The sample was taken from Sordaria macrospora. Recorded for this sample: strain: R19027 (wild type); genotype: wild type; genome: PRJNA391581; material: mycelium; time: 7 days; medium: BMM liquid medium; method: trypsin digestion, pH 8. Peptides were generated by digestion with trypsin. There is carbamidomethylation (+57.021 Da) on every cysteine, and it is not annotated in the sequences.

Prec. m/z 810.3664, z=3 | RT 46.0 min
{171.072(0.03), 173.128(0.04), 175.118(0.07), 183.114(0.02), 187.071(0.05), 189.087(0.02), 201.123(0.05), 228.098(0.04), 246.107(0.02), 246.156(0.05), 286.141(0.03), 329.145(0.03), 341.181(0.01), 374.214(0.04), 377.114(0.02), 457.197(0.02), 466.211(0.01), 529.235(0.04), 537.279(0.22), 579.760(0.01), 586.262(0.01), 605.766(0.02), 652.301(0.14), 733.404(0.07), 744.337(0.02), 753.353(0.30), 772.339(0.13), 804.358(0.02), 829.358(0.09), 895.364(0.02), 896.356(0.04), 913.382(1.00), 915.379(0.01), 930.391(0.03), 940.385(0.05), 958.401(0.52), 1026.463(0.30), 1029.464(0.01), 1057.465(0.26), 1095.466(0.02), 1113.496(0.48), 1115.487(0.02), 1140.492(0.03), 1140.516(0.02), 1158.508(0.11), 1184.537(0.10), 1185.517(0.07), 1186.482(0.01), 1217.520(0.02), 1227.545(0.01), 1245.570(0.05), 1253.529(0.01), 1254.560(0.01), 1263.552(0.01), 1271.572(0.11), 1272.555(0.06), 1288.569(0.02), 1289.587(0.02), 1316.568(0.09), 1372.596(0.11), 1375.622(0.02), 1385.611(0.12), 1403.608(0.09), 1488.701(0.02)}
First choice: ERNEGWGEVTSASICTDYQAR
Reliability: secure
Calculated monoisotopic mass: 2428.0714 Da
Precursor error: +2.5 ppm
Matched intensity: 89%
Protein: serine--tRNA ligase (SMACR_09365, A0A8S8ZKW8)
Taxon: Sordaria macrospora
Neutral mass: 2428.077 Da
Order not shown by the fragments: E1-E4
Annotated peaks: 175.118 -> y1; 246.156 -> y2; 374.214 -> y3; 537.279 -> y4; 652.301 -> y5; 753.353 -> y6; 913.382 -> y7; 457.197 -> y7 2+; 1026.463 -> y8; 1113.496 -> y9; 1184.537 -> y10; 1271.572 -> y11; 1372.596 -> y12; 529.235 -> b4; 586.262 -> b5; 772.339 -> b6; 829.358 -> b7; 958.401 -> b8; 1057.465 -> b9; 1158.508 -> b10; 579.760 -> b10 2+; 1316.568 -> b12; 1403.608 -> b13; 895.364 -> y7-H2O; 896.356 -> y7-NH3; 1254.560 -> y11-NH3; 940.385 -> b8-H2O; 1140.516 -> b10-H2O; 1227.545 -> b11-H2O; 1385.611 -> b13-H2O; 744.337 -> a6; 1375.622 -> a13; 804.358 -> precursor-H2O 3+; 173.128 -> internal-VT-CO; 183.114 -> internal-VT-H2O; 187.071 -> internal-EG; 189.087 -> internal-TS; 201.123 -> internal-VT; 228.098 -> internal-SAS-H2O; 246.107 -> internal-SAS; 286.141 -> internal-GEV; 377.114 -> internal-CTD